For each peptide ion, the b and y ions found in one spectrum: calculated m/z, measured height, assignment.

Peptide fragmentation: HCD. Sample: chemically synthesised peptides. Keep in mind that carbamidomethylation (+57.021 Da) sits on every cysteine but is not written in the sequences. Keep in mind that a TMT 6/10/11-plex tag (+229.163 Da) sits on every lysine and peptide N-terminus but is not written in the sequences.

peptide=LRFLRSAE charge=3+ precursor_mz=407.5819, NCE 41
148.060 | 920 <y1>
219.098 | 159 <y2>
250.181 | 1000 <b2²⁺>
323.716 | 341 <b3²⁺>
343.254 | 727 <b1>
380.258 | 330 <b4²⁺>
439.746 | 45 <y7²⁺>
462.231 | 420 <y4>
499.355 | 57 <b2>
575.315 | 591 <y5>
646.424 | 102 <b3>
722.383 | 705 <y6>
759.508 | 284 <b4>

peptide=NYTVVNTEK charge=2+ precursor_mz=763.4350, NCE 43
344.213 | 1000 <b1>
376.276 | 600 <y1>
505.318 | 200 <y2>
507.276 | 550 <b2>
606.366 | 190 <y3>
608.324 | 920 <b3>
707.393 | 470 <b4>
720.409 | 260 <y4>
806.461 | 170 <b5>
819.477 | 190 <y5>
918.546 | 70 <y6>
920.504 | 80 <b6>
1019.593 | 30 <y7>
1021.552 | 20 <b7>
1182.657 | 20 <y8>

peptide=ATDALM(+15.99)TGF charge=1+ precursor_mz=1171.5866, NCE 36
301.207 | 140 <b1>
402.255 | 80 <b2>
517.282 | 1000 <b3>
588.319 | 660 <b4>
701.403 | 440 <b5>
848.439 | 40 <b6>

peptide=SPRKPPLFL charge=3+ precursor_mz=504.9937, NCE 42
132.102 | 389 <y1>
279.170 | 722 <y2>
285.682 | 389 <b3²⁺>
317.202 | 1000 <b1>
414.255 | 56 <b2>
464.311 | 278 <b4²⁺>
489.307 | 167 <y4>
512.837 | 56 <b5²⁺>
561.363 | 111 <b6²⁺>
570.356 | 389 <b3>
586.360 | 778 <y5>
598.889 | 444 <y8²⁺>
617.905 | 167 <b7²⁺>
691.440 | 56 <b8²⁺>

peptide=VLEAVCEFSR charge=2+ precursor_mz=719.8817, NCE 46
175.119 | 810 <y1>
262.151 | 140 <y2>
329.239 | 760 <b1>
409.219 | 290 <y3>
442.323 | 360 <b2>
538.262 | 80 <y4>
571.365 | 1000 <b3>
642.402 | 900 <b4>
698.293 | 100 <y5>
741.471 | 320 <b5>
797.361 | 70 <y6>
868.398 | 180 <y7>
901.501 | 60 <b6>
997.441 | 90 <y8>
1110.525 | 110 <y9>